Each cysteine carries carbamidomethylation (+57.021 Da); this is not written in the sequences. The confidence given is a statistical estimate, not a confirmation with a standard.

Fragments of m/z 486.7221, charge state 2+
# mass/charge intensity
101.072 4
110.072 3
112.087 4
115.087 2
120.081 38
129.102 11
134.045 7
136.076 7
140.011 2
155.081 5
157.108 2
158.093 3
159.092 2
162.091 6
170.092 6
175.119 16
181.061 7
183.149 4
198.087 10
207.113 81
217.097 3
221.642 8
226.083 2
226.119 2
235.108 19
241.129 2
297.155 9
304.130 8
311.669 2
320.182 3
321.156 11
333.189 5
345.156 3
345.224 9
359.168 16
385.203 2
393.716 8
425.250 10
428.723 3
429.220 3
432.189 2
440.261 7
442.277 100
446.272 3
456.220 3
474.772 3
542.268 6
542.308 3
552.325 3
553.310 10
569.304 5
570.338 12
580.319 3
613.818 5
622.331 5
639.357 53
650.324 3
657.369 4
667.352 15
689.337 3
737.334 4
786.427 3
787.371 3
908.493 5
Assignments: no assignments
Possible peptides: unidentified
Observed mass: 971.430 Da

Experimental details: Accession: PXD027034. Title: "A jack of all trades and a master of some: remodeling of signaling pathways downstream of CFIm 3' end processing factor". Species: Homo sapiens. Tandem mass spectra were obtained on Q Exactive HF.